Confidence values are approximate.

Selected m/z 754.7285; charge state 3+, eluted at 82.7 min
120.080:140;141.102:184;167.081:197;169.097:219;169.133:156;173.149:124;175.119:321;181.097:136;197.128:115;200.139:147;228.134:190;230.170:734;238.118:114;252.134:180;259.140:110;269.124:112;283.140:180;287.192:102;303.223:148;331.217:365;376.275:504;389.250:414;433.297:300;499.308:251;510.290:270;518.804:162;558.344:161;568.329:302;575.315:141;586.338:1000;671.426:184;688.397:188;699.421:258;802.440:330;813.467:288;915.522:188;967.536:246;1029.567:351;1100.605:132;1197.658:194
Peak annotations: y1 = 175.119 | y3 = 389.250 | y5 = 575.315 | y6 = 688.397 | y7 = 802.440 | y8 = 915.522 | y9 = 1029.567 | y10 = 1100.605 | y11 = 1197.658 | b1 = 331.217 | b3 = 499.308 | b4 = 586.338 | b5 = 699.421 | b6 = 813.467 | y2-NH3 = 259.140 | b4-H2O = 568.329 | b8-H3PO4 = 967.536 | a1 = 303.223 | a4 = 558.344 | a5 = 671.426 | int PA-CO = 141.102 | int PA = 169.097 | int IN-CO = 200.139 | int IN = 228.134 | int PAN = 283.140 | tag ion = 230.170
Call: (+229.16)-TPASINAT(+79.97)PANINLADLTR [99%]
Modified residues: a TMT 6/10/11-plex tag on the N-terminus and phosphorylation on T8; Monoisotopic mass: 2261.1620 Da; Explained intensity: 73%; Bond coverage: 14 of 18; Protein match: Transcription elongation factor SPT6 (SUPT6H, Q7KZ85); Protein positions: 1532-1550; Precursor neutral mass: 2261.164 Da; Residues whose order the peaks leave open: P2-A3, A7-T8, A15-D16, L17-T18

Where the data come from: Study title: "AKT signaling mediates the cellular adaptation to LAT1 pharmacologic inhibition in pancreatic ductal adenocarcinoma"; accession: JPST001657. Sampled organism(s): Homo sapiens. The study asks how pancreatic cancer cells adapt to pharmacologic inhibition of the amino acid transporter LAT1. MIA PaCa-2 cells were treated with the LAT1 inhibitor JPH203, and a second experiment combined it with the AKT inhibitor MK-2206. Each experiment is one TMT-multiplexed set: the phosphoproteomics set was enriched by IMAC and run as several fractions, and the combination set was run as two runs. The enzyme used for digestion was trypsin. Instrument used: Q Exactive.